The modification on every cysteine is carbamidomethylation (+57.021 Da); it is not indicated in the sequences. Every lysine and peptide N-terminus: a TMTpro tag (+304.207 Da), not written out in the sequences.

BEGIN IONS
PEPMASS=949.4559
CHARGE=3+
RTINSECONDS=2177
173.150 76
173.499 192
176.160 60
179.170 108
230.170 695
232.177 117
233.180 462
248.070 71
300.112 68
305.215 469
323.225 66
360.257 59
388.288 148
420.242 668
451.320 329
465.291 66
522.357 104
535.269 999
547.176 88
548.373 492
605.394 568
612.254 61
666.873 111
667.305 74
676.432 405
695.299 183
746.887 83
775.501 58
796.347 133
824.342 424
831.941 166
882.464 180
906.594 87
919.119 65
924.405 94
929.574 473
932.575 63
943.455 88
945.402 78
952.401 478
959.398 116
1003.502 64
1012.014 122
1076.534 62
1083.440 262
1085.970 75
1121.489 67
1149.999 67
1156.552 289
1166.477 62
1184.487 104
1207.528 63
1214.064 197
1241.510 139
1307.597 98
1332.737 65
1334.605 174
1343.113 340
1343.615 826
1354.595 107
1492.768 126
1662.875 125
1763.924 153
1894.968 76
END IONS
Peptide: DDCEQMTGLCSCRPGVAGPK (confident)
Monoisotopic mass: 2845.3476 Da
Matched intensity: 68%
Bond coverage: 16 of 19
Source protein: Agrin (Agrn, P25304)
Neutral mass: 2845.346 Da
Order not fixed by the main ion series: S11-R13, P14-G15
Labelled peaks:
451.320,y1
548.373,y2
605.394,y3
676.432,y4
775.501,y5
929.574,y7
465.291,y7(2+)
1332.737,y10
666.873,y10(2+)
1492.768,y11
746.887,y11(2+)
1662.875,y13
831.941,y13(2+)
1763.924,y14
882.464,y14(2+)
1894.968,y15
1012.014,y16(2+)
1076.534,y17(2+)
1156.552,y18(2+)
1214.064,y19(2+)
420.242,b1
535.269,b2
695.299,b3
824.342,b4
952.401,b5
1083.440,b6
1184.487,b7
1241.510,b8
1354.595,b9
959.398,b13(2+)
1085.970,b16(2+)
1121.489,b17(2+)
1149.999,b18(2+)
1003.502,y16-NH3(2+)
1166.477,b7-H2O
667.305,a3
796.347,a4
924.405,a5
943.455,precursor-H2O(3+)
248.070,CS internal
305.215,cleaved tag

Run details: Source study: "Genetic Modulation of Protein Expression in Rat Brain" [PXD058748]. The material is from Rattus norvegicus. Conditions of this sample: material: whole brain. The protein sample was treated with trypsin for digestion. Acquisition details: instrument Orbitrap Fusion, fragmentation HCD.